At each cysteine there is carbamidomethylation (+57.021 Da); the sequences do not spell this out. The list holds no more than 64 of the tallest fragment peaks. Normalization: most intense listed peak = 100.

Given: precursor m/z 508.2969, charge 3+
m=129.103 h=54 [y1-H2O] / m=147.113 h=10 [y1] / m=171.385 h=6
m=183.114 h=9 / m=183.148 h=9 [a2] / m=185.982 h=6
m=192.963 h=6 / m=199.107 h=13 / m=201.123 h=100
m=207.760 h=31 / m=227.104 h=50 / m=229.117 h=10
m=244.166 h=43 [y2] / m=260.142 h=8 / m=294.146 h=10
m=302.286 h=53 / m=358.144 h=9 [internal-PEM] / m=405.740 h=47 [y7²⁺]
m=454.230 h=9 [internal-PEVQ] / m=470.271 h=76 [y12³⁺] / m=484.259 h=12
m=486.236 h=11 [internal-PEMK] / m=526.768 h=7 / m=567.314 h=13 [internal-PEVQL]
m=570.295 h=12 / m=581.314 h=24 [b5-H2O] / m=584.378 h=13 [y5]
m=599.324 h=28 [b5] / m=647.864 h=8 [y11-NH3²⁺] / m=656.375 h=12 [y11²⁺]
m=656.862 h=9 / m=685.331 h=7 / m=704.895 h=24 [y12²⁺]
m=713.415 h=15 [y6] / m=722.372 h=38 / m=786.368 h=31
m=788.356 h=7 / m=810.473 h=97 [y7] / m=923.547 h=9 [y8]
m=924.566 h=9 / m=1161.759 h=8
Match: LPEMKLPEVQLPK via the M+1 peak (90%)
Elemental formula: C70H120N16O19S
Calculated monoisotopic mass: 1520.8636 Da
Explained intensity: 54%
Bonds covered: 8 of 12

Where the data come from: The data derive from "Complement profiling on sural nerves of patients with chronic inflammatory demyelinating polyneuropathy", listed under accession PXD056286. The sample under study is from Homo sapiens. Conditions of this sample: material: sural nerve. Peptides were produced with trypsin as the protease. The fragmentation method was HCD, and the measurements were made on Q Exactive HF.